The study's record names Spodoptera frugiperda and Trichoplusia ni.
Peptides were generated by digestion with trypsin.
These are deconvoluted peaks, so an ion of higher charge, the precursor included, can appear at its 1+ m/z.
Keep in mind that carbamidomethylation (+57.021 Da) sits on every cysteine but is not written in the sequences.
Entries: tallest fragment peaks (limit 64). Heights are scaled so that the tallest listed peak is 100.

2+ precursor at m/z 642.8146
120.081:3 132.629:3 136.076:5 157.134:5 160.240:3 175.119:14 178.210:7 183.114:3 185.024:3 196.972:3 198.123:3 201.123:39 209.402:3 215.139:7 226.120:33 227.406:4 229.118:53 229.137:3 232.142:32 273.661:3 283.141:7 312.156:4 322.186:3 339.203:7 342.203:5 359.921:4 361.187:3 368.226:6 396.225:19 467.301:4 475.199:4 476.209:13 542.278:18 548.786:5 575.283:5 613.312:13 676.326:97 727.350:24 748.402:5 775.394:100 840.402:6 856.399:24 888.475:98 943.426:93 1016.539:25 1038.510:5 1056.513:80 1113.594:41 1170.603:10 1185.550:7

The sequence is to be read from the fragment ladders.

A precursor at m/z 642.8146 with charge 2+ means a neutral mass of 1283.615 Da.

y-ion ladder, read starting at the C-terminus, from H2O plus a proton (19.018):
y1 175.119: +156.101 = R
y2 322.186: +147.067 = F
y4 542.278: +220.092 = a gap that could be G + Y
y5 613.312: +71.034 = A
y6 727.350: +114.038 = N
y7 856.399: +129.049 = E
y8 943.426: +87.027 = S
y9 1056.513: +113.087 = L/I
y10 1185.550: +129.037 = E
Intact peptide (MH+) less the final y ion: 99.07 = V

b fragments, read from the N-terminus, starting with one proton (1.007):
b2 229.118: +228.111 = a gap that could be D + L/I, or E + V, or M + P
b3 342.203: +113.085 = L/I

Result: VELSENA(220.092 Da)FR, incomplete where a mass is shown. L = Leu or Ile.

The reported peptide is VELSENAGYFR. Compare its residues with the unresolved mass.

220.092 Da is GY, whose residues add up to 220.085.
Calculated mass 1283.615 Da; observed 1283.615 Da.

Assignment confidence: 0.99
Peak annotations:
  120.081 imm F
  136.076 imm Y
  175.119 y1
  201.123 a2
  229.118 b2
  322.186 y2
  342.203 b3
  542.278 y4
  613.312 y5
  727.350 y6
  856.399 y7
  943.426 y8
  1038.510 y9-H2O
  1056.513 y9
  1185.550 y10